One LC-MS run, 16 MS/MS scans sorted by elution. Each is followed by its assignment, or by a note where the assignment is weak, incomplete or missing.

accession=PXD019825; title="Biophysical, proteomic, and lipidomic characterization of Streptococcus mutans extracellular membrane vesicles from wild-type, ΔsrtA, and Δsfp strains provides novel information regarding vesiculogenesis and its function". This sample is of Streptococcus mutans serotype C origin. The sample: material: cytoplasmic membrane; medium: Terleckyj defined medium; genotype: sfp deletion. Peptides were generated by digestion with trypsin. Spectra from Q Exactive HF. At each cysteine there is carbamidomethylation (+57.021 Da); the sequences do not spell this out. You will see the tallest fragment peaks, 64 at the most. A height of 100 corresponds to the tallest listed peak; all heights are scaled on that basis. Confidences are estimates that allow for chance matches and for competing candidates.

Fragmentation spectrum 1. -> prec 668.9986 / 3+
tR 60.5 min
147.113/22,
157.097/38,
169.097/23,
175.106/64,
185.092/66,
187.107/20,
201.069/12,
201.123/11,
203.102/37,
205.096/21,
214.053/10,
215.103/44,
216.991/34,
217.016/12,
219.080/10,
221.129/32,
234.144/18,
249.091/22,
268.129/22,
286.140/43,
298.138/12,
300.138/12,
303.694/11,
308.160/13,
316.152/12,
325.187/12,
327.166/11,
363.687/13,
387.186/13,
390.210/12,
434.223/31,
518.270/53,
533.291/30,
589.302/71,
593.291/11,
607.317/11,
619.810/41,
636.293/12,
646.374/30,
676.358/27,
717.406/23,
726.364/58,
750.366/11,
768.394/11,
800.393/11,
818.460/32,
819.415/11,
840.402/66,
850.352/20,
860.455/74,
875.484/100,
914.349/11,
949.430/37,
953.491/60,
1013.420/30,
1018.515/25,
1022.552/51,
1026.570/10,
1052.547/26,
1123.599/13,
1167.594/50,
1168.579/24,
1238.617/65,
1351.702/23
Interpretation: TTTTTM(ox)IADVLNHAGQSAR selected as M+1
Assignment confidence: very strong
Mods: oxidation on M6; Elemental formula: C81H138N26O31S; From protein: UDP-N-acetylmuramoylalanine--D-glutamate ligase (murD, Q8DVE3); Protein's organism: Streptococcus mutans; Stretches of unproven order: T5-M6, G15-R19
Matched peaks:
147.113/22 [unknown],
157.097/38 [unknown],
169.097/23 [unknown],
175.106/64 [a2],
185.092/66 [b2-H2O],
187.107/20 [int(DV-CO)],
201.069/12 [unknown],
201.123/11 [unknown],
203.102/37 [b2],
205.096/21 [unknown],
214.053/10 [unknown],
215.103/44 [int(DV)],
216.991/34 [unknown],
217.016/12 [unknown],
219.080/10 [unknown],
221.129/32 [unknown],
234.144/18 [unknown],
249.091/22 [int(TM(ox))],
268.129/22 [unknown],
286.140/43 [b3-H2O],
298.138/12 [unknown],
300.138/12 [unknown],
303.694/11 [unknown],
308.160/13 [unknown],
316.152/12 [unknown],
325.187/12 [unknown],
327.166/11 [unknown],
363.687/13 [y7^2],
387.186/13 [b4-H2O],
390.210/12 [unknown],
434.223/31 [unknown],
518.270/53 [y5],
533.291/30 [unknown],
589.302/71 [y6],
593.291/11 [unknown],
607.317/11 [unknown],
619.810/41 [y12^2],
636.293/12 [unknown],
646.374/30 [unknown],
676.358/27 [y13^2],
717.406/23 [unknown],
726.364/58 [y7],
750.366/11 [unknown],
768.394/11 [y15-CH4SO^2],
800.393/11 [y15^2],
818.460/32 [unknown],
819.415/11 [unknown],
840.402/66 [y8],
850.352/20 [unknown],
860.455/74 [unknown],
875.484/100 [unknown],
914.349/11 [unknown],
949.430/37 [unknown],
953.491/60 [y9],
1013.420/30 [unknown],
1018.515/25 [unknown],
1022.552/51 [unknown],
1026.570/10 [unknown],
1052.547/26 [y10],
1123.599/13 [unknown],
1167.594/50 [y11],
1168.579/24 [unknown],
1238.617/65 [y12],
1351.702/23 [y13]

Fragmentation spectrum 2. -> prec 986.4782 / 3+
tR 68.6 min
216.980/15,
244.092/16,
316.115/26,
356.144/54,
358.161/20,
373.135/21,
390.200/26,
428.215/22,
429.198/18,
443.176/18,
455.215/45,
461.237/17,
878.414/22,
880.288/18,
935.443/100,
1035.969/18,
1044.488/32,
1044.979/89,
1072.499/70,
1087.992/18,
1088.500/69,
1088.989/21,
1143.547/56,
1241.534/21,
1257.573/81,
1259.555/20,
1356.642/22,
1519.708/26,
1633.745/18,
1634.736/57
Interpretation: LAINEAGISPEEVN(deam)YVNAHGTSTQANEK
Assignment confidence: moderate
Competing matches: LAINEAGISPEEVNYVNAHGTSTQANEK selected as M+1 [very weak]; LAIN(deam)EAGISPEEVNYVNAHGTSTQANEK [very weak]
From protein: 3-oxoacyl-[acyl-carrier-protein] synthase 2 (fabF, A0AAX1K2D4); Protein's organism: Streptococcus mutans
Matched peaks, taking the likeliest candidate:
216.980/15 [unknown],
244.092/16 [int(NE)],
316.115/26 [unknown],
356.144/54 [int(PEE)],
358.161/20 [int(EEV)],
373.135/21 [unknown],
390.200/26 [y3],
428.215/22 [int(AINE)],
429.198/18 [unknown],
443.176/18 [int(SPEE)],
455.215/45 [int(PEEV)],
461.237/17 [y4],
878.414/22 [y8],
880.288/18 [unknown],
935.443/100 [y9],
1035.969/18 [y19-H2O^2],
1044.488/32 [unknown],
1044.979/89 [y19^2],
1072.499/70 [y10],
1087.992/18 [unknown],
1088.500/69 [y20^2],
1088.989/21 [unknown],
1143.547/56 [y11],
1241.534/21 [unknown],
1257.573/81 [y12],
1259.555/20 [unknown],
1356.642/22 [y13],
1519.708/26 [y14],
1633.745/18 [unknown],
1634.736/57 [y15]

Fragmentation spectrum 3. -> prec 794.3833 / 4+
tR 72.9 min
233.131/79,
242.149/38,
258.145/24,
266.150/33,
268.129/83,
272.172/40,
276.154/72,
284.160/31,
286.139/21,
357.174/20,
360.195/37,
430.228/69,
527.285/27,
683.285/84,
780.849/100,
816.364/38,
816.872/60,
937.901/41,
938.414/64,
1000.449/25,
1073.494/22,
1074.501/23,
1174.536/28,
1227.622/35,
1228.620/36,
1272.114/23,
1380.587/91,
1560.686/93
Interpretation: AVAEAGYREDSENPAYVVVGLDTN(deam)LTYEK
Assignment confidence: weak
Competing matches: AVAEAGYREDSENPAYVVVGLDTNLTYEK selected as M+1 [very weak]
Deamidation and a 13C precursor both add about 1 Da.
Matched peaks, taking the likeliest candidate:
233.131/79 [unknown],
242.149/38 [b3],
258.145/24 [y2-H2O],
266.150/33 [unknown],
268.129/83 [unknown],
272.172/40 [unknown],
276.154/72 [y2],
284.160/31 [unknown],
286.139/21 [int(GLD)],
357.174/20 [unknown],
360.195/37 [unknown],
430.228/69 [unknown],
527.285/27 [unknown],
683.285/84 [unknown],
780.849/100 [b15^2],
816.364/38 [unknown],
816.872/60 [unknown],
937.901/41 [unknown],
938.414/64 [unknown],
1000.449/25 [unknown],
1073.494/22 [unknown],
1074.501/23 [unknown],
1174.536/28 [unknown],
1227.622/35 [unknown],
1228.620/36 [unknown],
1272.114/23 [unknown],
1380.587/91 [unknown],
1560.686/93 [b15]

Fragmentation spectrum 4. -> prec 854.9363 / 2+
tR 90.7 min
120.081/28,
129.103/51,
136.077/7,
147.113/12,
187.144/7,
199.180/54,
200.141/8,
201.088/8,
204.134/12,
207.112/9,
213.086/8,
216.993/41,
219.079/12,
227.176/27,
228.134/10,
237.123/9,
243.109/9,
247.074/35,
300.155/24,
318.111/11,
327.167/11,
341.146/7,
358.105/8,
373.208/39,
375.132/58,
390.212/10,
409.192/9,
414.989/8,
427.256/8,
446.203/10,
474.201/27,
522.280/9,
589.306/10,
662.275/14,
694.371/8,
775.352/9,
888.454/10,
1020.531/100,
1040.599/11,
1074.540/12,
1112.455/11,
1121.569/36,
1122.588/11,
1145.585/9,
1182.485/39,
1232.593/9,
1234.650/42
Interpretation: DMAGVLTPQTGYDLVK selected as M+1
Assignment confidence: very strong
Mods: none; Elemental formula: C75H122N18O25S; From protein: Oxaloacetate decarboxylase subunit alpha (IGS65_003125, A0AAX1K426); Protein's organism: Streptococcus mutans; Stretches of unproven order: D1-M2, P8-T10, G11-V15
Matched peaks:
120.081/28 [unknown],
129.103/51 [y1-H2O],
136.077/7 [Imm-Y],
147.113/12 [y1],
187.144/7 [unknown],
199.180/54 [unknown],
200.141/8 [unknown],
201.088/8 [unknown],
204.134/12 [unknown],
207.112/9 [unknown],
213.086/8 [unknown],
216.993/41 [unknown],
219.079/12 [a2],
227.176/27 [unknown],
228.134/10 [int(AGV)],
237.123/9 [unknown],
243.109/9 [unknown],
247.074/35 [b2],
300.155/24 [unknown],
318.111/11 [b3],
327.167/11 [int(TPQ)],
341.146/7 [unknown],
358.105/8 [unknown],
373.208/39 [unknown],
375.132/58 [b4],
390.212/10 [unknown],
409.192/9 [unknown],
414.989/8 [unknown],
427.256/8 [unknown],
446.203/10 [a5],
474.201/27 [b5],
522.280/9 [unknown],
589.306/10 [unknown],
662.275/14 [int(PQTGYD)],
694.371/8 [y6],
775.352/9 [unknown],
888.454/10 [unknown],
1020.531/100 [y9],
1040.599/11 [unknown],
1074.540/12 [unknown],
1112.455/11 [unknown],
1121.569/36 [y10],
1122.588/11 [unknown],
1145.585/9 [unknown],
1182.485/39 [unknown],
1232.593/9 [unknown],
1234.650/42 [y11]

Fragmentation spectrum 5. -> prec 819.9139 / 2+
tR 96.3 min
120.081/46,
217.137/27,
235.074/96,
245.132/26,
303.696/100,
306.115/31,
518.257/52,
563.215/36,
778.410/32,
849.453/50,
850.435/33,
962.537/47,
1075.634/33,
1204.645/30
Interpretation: M(ox)SAQEIIAFIGNAEK selected as M+1
Assignment confidence: very strong
Mods: oxidation on M1; Elemental formula: C71H116N18O24S; From protein: 2,3,4,5-tetrahydropyridine-2,6-dicarboxylate N-acetyltransferase (dapH, Q8DVY7); Protein's organism: Streptococcus mutans; Stretches of unproven order: M1-S2, F9-I10, G11-K15
Matched peaks:
120.081/46 [Imm-F],
217.137/27 [unknown],
235.074/96 [b2],
245.132/26 [unknown],
303.696/100 [unknown],
306.115/31 [b3],
518.257/52 [y5],
563.215/36 [b5],
778.410/32 [y7],
849.453/50 [y8],
850.435/33 [unknown],
962.537/47 [y9],
1075.634/33 [y10],
1204.645/30 [y11]

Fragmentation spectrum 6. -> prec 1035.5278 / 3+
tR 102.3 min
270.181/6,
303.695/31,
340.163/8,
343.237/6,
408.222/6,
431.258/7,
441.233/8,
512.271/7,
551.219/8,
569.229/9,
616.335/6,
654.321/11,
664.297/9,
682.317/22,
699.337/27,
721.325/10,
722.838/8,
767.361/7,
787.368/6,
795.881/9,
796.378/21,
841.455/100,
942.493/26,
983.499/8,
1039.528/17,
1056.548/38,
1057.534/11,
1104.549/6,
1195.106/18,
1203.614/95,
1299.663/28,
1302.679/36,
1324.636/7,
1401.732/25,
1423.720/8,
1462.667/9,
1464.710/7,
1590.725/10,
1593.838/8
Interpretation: AGAGTNNIPITEATEAGIVVFNTPGANANAVK with a sodium ion in place of a proton (+21.982 Da) (unlocalised)
Assignment confidence: weak
Matched peaks:
270.181/6 [int(GIV)],
303.695/31 [unknown],
340.163/8 [b5-H2O],
343.237/6 [unknown],
408.222/6 [unknown],
431.258/7 [y4],
441.233/8 [int(PITE)],
512.271/7 [int(PITEA)],
551.219/8 [unknown],
569.229/9 [b7-NH3],
616.335/6 [y6],
654.321/11 [unknown],
664.297/9 [unknown],
682.317/22 [b8-NH3],
699.337/27 [b8],
721.325/10 [unknown],
722.838/8 [unknown],
767.361/7 [unknown],
787.368/6 [unknown],
795.881/9 [unknown],
796.378/21 [b9],
841.455/100 [y9],
942.493/26 [y10],
983.499/8 [y20^2],
1039.528/17 [unknown],
1056.548/38 [y11],
1057.534/11 [unknown],
1104.549/6 [unknown],
1195.106/18 [y24-NH3^2],
1203.614/95 [y12],
1299.663/28 [unknown],
1302.679/36 [y13],
1324.636/7 [unknown],
1401.732/25 [y14],
1423.720/8 [unknown],
1462.667/9 [b15],
1464.710/7 [unknown],
1590.725/10 [b17],
1593.838/8 [unknown]

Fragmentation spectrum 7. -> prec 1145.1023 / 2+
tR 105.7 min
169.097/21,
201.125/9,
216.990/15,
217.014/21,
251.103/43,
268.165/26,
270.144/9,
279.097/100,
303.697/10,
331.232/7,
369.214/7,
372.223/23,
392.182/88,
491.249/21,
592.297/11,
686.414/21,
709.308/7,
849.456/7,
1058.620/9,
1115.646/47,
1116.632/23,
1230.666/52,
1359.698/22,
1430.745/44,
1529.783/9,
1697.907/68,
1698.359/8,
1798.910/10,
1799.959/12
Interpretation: DYIVTPAVAEN(deam)GSATLGNLALAK
Assignment confidence: strong
Mods: deamidation on N11; Elemental formula: C101H165N25O35; From protein: Fructokinase (scrK, Q07211); Protein's organism: Streptococcus mutans; Stretches of unproven order: D1-Y2, P6-V8, S13-L16, G17-A20, L21-K23
Matched peaks:
169.097/21 [int(PA)],
201.125/9 [y2-NH3],
216.990/15 [unknown],
217.014/21 [unknown],
251.103/43 [a2],
268.165/26 [int(PAV)],
270.144/9 [int(TPA)],
279.097/100 [b2],
303.697/10 [unknown],
331.232/7 [y3],
369.214/7 [int(VTPA)],
372.223/23 [unknown],
392.182/88 [b3],
491.249/21 [b4],
592.297/11 [b5],
686.414/21 [y7],
709.308/7 [unknown],
849.456/7 [y18^2],
1058.620/9 [y11],
1115.646/47 [y12],
1116.632/23 [unknown],
1230.666/52 [y13],
1359.698/22 [y14],
1430.745/44 [y15],
1529.783/9 [unknown],
1697.907/68 [y18],
1698.359/8 [unknown],
1798.910/10 [unknown],
1799.959/12 [unknown]

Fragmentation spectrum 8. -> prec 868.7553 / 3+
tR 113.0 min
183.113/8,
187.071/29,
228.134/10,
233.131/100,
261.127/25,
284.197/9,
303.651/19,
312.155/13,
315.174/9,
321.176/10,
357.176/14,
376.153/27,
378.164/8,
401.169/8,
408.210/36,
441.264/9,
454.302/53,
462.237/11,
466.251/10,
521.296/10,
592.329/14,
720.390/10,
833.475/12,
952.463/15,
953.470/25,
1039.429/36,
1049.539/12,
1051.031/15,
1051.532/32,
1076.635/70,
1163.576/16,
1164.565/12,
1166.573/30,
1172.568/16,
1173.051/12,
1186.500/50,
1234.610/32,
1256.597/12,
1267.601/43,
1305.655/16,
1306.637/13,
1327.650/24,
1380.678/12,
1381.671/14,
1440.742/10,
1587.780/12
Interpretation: M(ox)IDEGVAGVEFIAANTDIQALSSSK, carrying a sodium ion in place of a proton (+21.982 Da) at an undetermined site
Assignment confidence: strong
From protein: Cell division protein FtsZ (ftsZ, A0AAX1K0U4); Protein's organism: Streptococcus mutans
Matched peaks:
183.113/8 [unknown],
187.071/29 [unknown],
228.134/10 [int(GVA)],
233.131/100 [a2],
261.127/25 [b2],
284.197/9 [unknown],
303.651/19 [unknown],
312.155/13 [b3-CH4SO],
315.174/9 [unknown],
321.176/10 [y3],
357.176/14 [int(DIQ)],
376.153/27 [b3],
378.164/8 [unknown],
401.169/8 [unknown],
408.210/36 [y4],
441.264/9 [unknown],
454.302/53 [unknown],
462.237/11 [unknown],
466.251/10 [unknown],
521.296/10 [y5],
592.329/14 [y6],
720.390/10 [y7],
833.475/12 [y8],
952.463/15 [unknown],
953.470/25 [unknown],
1039.429/36 [b10],
1049.539/12 [y10],
1051.031/15 [unknown],
1051.532/32 [unknown],
1076.635/70 [unknown],
1163.576/16 [y11],
1164.565/12 [unknown],
1166.573/30 [unknown],
1172.568/16 [y23^2],
1173.051/12 [unknown],
1186.500/50 [b11],
1234.610/32 [y12],
1256.597/12 [unknown],
1267.601/43 [unknown],
1305.655/16 [y13],
1306.637/13 [unknown],
1327.650/24 [unknown],
1380.678/12 [unknown],
1381.671/14 [unknown],
1440.742/10 [unknown],
1587.780/12 [unknown]

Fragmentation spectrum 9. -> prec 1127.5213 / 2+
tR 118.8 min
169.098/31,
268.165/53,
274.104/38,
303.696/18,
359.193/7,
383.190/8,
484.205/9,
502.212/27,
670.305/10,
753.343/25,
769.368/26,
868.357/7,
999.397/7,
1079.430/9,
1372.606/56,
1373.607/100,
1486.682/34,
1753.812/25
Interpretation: TGDLDPAVIPYLMDNTEDFK
Assignment confidence: strong
Mods: none; Elemental formula: C100H152N22O35S; From protein: Acetate kinase (ackA, Q8DS57); Protein's organism: Streptococcus mutans; Stretches of unproven order: T1-D3, L4-D5, P6-A7, P10-L12, N15-K20
Matched peaks:
169.098/31 [int(PA)],
268.165/53 [int(PAV)],
274.104/38 [b3],
303.696/18 [unknown],
359.193/7 [unknown],
383.190/8 [int(DPAV)],
484.205/9 [b5-H2O],
502.212/27 [b5],
670.305/10 [b7],
753.343/25 [y6],
769.368/26 [b8],
868.357/7 [y7],
999.397/7 [y8],
1079.430/9 [unknown],
1372.606/56 [y11],
1373.607/100 [unknown],
1486.682/34 [unknown],
1753.812/25 [unknown]

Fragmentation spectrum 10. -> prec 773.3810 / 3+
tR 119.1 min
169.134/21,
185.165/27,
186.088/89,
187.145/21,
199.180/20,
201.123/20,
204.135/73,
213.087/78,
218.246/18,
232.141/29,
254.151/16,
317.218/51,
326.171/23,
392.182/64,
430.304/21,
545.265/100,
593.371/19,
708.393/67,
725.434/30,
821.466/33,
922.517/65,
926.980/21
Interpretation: ANISNYDEPDLYTLDYLIGK selected as M+1
Assignment confidence: strong
Mods: none; Elemental formula: C105H157N23O36; From protein: Type-2 restriction enzyme (SMU_506, Q8DVI2); Protein's organism: Streptococcus mutans; Stretches of unproven order: A1-N2, I3-Y12, T13-L14, G19-K20
Matched peaks:
169.134/21 [unknown],
185.165/27 [unknown],
186.088/89 [b2],
187.145/21 [unknown],
199.180/20 [unknown],
201.123/20 [int(IS)],
204.135/73 [y2],
213.087/78 [int(PD)],
218.246/18 [unknown],
232.141/29 [unknown],
254.151/16 [unknown],
317.218/51 [y3],
326.171/23 [int(PDL)],
392.182/64 [int(DLY)],
430.304/21 [y4],
545.265/100 [unknown],
593.371/19 [y5],
708.393/67 [y6],
725.434/30 [unknown],
821.466/33 [unknown],
922.517/65 [y8],
926.980/21 [unknown]

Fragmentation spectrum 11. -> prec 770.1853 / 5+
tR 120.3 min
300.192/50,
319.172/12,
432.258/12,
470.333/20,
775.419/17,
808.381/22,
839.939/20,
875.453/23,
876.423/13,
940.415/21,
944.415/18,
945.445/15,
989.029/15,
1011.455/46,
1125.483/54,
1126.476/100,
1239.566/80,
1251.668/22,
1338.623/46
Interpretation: YAFVNYADPTLGIEWENLAEAQVSEADKNHPLLK selected as M+1
Assignment confidence: weak
Matched peaks:
300.192/50 [unknown],
319.172/12 [unknown],
432.258/12 [unknown],
470.333/20 [y4],
775.419/17 [y14^2],
808.381/22 [unknown],
839.939/20 [y15^2],
875.453/23 [y16^2],
876.423/13 [unknown],
940.415/21 [unknown],
944.415/18 [b8],
945.445/15 [unknown],
989.029/15 [y18^2],
1011.455/46 [unknown],
1125.483/54 [b10-NH3],
1126.476/100 [unknown],
1239.566/80 [unknown],
1251.668/22 [y11],
1338.623/46 [unknown]

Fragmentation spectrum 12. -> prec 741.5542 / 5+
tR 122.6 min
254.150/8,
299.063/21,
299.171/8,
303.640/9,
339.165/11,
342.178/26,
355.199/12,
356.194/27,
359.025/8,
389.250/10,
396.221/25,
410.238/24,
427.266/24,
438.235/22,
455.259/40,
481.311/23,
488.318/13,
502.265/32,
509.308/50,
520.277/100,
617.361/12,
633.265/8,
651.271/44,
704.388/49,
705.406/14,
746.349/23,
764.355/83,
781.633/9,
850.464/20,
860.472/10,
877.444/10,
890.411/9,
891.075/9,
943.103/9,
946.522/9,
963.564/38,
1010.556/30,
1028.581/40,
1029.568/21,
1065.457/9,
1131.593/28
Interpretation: HPETGEIIASPDTLITEDMAHYIAEAGVSEVTIR with a calcium ion in place of two protons (+37.947 Da) (unlocalised)
Assignment confidence: weak
Matched peaks:
254.150/8 [unknown],
299.063/21 [unknown],
299.171/8 [unknown],
303.640/9 [unknown],
339.165/11 [unknown],
342.178/26 [unknown],
355.199/12 [unknown],
356.194/27 [unknown],
359.025/8 [unknown],
389.250/10 [y3],
396.221/25 [unknown],
410.238/24 [unknown],
427.266/24 [unknown],
438.235/22 [unknown],
455.259/40 [unknown],
481.311/23 [unknown],
488.318/13 [y4],
502.265/32 [unknown],
509.308/50 [unknown],
520.277/100 [unknown],
617.361/12 [y5],
633.265/8 [b6-H2O],
651.271/44 [b6],
704.388/49 [y6],
705.406/14 [unknown],
746.349/23 [b7-H2O],
764.355/83 [b7],
781.633/9 [unknown],
850.464/20 [unknown],
860.472/10 [y8],
877.444/10 [b8],
890.411/9 [y24^3],
891.075/9 [unknown],
943.103/9 [y26^3],
946.522/9 [unknown],
963.564/38 [unknown],
1010.556/30 [unknown],
1028.581/40 [unknown],
1029.568/21 [unknown],
1065.457/9 [y19^2],
1131.593/28 [y11]

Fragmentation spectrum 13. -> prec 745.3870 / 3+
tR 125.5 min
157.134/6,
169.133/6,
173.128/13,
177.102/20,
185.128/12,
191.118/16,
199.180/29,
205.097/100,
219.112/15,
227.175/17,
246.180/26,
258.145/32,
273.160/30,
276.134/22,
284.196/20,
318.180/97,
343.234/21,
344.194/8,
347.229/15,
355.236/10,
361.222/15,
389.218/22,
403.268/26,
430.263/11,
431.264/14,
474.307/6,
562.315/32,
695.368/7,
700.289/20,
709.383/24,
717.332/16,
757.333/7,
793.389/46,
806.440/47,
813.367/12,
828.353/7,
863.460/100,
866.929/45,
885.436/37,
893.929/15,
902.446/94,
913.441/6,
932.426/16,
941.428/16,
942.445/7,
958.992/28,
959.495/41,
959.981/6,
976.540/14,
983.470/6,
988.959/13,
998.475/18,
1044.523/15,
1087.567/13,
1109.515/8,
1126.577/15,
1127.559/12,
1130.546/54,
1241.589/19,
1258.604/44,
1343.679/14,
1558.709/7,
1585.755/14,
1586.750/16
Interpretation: FGLIAFGSSLDQIGPFSQTVK and a sodium ion in place of a proton (+21.982 Da), position not fixed by the fragments
Assignment confidence: strong
From protein: Glutamyl-tRNA(Gln) amidotransferase subunit A (gatA, Q8DSG5); Protein's organism: Streptococcus mutans
Matched peaks:
157.134/6 [int(IA-CO)],
169.133/6 [unknown],
173.128/13 [unknown],
177.102/20 [a2],
185.128/12 [int(IA)],
191.118/16 [int(AF-CO)],
199.180/29 [int(LI-CO)],
205.097/100 [b2],
219.112/15 [int(AF)],
227.175/17 [int(LI)],
246.180/26 [y2],
258.145/32 [unknown],
273.160/30 [unknown],
276.134/22 [int(AFG)],
284.196/20 [int(GLI)],
318.180/97 [b3],
343.234/21 [unknown],
344.194/8 [unknown],
347.229/15 [y3],
355.236/10 [unknown],
361.222/15 [unknown],
389.218/22 [int(IAFG)],
403.268/26 [a4],
430.263/11 [unknown],
431.264/14 [b4],
474.307/6 [unknown],
562.315/32 [y5],
695.368/7 [unknown],
700.289/20 [unknown],
709.383/24 [y6],
717.332/16 [unknown],
757.333/7 [unknown],
793.389/46 [y15^2],
806.440/47 [y7],
813.367/12 [unknown],
828.353/7 [unknown],
863.460/100 [y8],
866.929/45 [y16^2],
885.436/37 [unknown],
893.929/15 [y17-NH3^2],
902.446/94 [y17^2],
913.441/6 [unknown],
932.426/16 [unknown],
941.428/16 [unknown],
942.445/7 [unknown],
958.992/28 [y18^2],
959.495/41 [y18^2+i],
959.981/6 [unknown],
976.540/14 [y9],
983.470/6 [unknown],
988.959/13 [unknown],
998.475/18 [unknown],
1044.523/15 [unknown],
1087.567/13 [y10-NH3],
1109.515/8 [unknown],
1126.577/15 [unknown],
1127.559/12 [unknown],
1130.546/54 [b11],
1241.589/19 [unknown],
1258.604/44 [b12],
1343.679/14 [unknown],
1558.709/7 [unknown],
1585.755/14 [unknown],
1586.750/16 [unknown]

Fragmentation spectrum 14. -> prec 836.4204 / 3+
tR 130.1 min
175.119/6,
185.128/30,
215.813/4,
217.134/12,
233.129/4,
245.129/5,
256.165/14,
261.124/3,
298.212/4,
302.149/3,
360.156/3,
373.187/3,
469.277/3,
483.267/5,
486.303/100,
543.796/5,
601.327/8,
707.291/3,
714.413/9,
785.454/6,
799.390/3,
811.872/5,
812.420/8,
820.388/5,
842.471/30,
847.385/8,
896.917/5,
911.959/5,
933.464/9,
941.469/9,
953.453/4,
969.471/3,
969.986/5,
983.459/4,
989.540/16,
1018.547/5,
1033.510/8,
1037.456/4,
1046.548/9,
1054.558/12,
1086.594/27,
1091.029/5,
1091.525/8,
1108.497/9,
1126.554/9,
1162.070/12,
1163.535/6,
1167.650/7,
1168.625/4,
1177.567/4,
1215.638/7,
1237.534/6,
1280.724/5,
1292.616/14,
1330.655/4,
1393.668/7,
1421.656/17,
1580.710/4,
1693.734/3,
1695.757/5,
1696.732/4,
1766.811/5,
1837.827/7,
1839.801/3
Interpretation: unknown

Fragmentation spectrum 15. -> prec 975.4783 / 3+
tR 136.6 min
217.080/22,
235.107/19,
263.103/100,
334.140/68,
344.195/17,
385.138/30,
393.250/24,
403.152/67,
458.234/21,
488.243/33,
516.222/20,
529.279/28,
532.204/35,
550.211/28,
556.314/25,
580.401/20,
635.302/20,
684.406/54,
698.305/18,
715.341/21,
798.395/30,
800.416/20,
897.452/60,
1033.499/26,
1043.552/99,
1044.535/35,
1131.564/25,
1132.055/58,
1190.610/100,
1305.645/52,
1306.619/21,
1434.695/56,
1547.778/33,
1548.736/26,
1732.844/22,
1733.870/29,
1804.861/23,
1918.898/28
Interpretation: FDASEIPVFNAGEIQ(deam)DFPFDKYFVK
Assignment confidence: strong
Mods: deamidation on Q15; Elemental formula: C140H194N28O41; From protein: 3-oxoacyl-[acyl-carrier-protein] synthase 2 (fabF, A0AAX1K2D4); Protein's organism: Streptococcus mutans; Stretches of unproven order: F1-D2, S4-E5, P7-V8, G12-E13, P18-D20, F23-K25
Matched peaks:
217.080/22 [int(SE)],
235.107/19 [a2],
263.103/100 [b2],
334.140/68 [b3],
344.195/17 [int(PVF)],
385.138/30 [unknown],
393.250/24 [y3],
403.152/67 [unknown],
458.234/21 [unknown],
488.243/33 [unknown],
516.222/20 [unknown],
529.279/28 [int(PVFNA)],
532.204/35 [b5-H2O],
550.211/28 [b5],
556.314/25 [y4],
580.401/20 [unknown],
635.302/20 [unknown],
684.406/54 [y5],
698.305/18 [unknown],
715.341/21 [unknown],
798.395/30 [unknown],
800.416/20 [unknown],
897.452/60 [unknown],
1033.499/26 [y17^2],
1043.552/99 [y8],
1044.535/35 [unknown],
1131.564/25 [y19^2],
1132.055/58 [unknown],
1190.610/100 [y9],
1305.645/52 [y10],
1306.619/21 [unknown],
1434.695/56 [y11],
1547.778/33 [y12],
1548.736/26 [unknown],
1732.844/22 [unknown],
1733.870/29 [y14],
1804.861/23 [y15],
1918.898/28 [y16]

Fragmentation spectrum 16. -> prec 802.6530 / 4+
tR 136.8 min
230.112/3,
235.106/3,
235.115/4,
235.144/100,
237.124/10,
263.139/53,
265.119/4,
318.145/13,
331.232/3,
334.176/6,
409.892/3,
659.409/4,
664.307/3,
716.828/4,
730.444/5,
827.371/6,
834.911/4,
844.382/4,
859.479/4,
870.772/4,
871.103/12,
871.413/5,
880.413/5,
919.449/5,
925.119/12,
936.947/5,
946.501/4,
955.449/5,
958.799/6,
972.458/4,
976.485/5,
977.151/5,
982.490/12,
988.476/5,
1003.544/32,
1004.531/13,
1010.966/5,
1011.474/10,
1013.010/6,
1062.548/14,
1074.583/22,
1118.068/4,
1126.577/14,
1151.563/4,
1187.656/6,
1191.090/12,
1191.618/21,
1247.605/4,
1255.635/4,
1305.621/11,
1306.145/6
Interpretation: VYATYTQEQVDKIVAAMALAGSEASLQLAK plus a calcium ion in place of two protons (+37.947 Da), site not determined
Assignment confidence: strong
From protein: Aldehyde-alcohol dehydrogenase (adhE, A0AAX1K2M4); Protein's organism: Streptococcus mutans
Matched peaks:
230.112/3 [int(TQ)],
235.106/3 [int(YA)],
235.115/4 [unknown],
235.144/100 [a2],
237.124/10 [int(TY-CO)],
263.139/53 [b2],
265.119/4 [int(TY)],
318.145/13 [unknown],
331.232/3 [y3],
334.176/6 [b3],
409.892/3 [unknown],
659.409/4 [y6],
664.307/3 [unknown],
716.828/4 [unknown],
730.444/5 [y7],
827.371/6 [unknown],
834.911/4 [unknown],
844.382/4 [unknown],
859.479/4 [y8],
870.772/4 [y25^3],
871.103/12 [y25^3+i],
871.413/5 [unknown],
880.413/5 [unknown],
919.449/5 [unknown],
925.119/12 [y26^3],
936.947/5 [unknown],
946.501/4 [unknown],
955.449/5 [unknown],
958.799/6 [y27^3],
972.458/4 [unknown],
976.485/5 [unknown],
977.151/5 [unknown],
982.490/12 [y28^3],
988.476/5 [unknown],
1003.544/32 [y10],
1004.531/13 [unknown],
1010.966/5 [b18^2],
1011.474/10 [b18^2+i],
1013.010/6 [y20^2],
1062.548/14 [y21^2],
1074.583/22 [y11],
1118.068/4 [y22-NH3^2],
1126.577/14 [y22^2],
1151.563/4 [unknown],
1187.656/6 [y12],
1191.090/12 [y23^2],
1191.618/21 [unknown],
1247.605/4 [unknown],
1255.635/4 [unknown],
1305.621/11 [unknown],
1306.145/6 [unknown]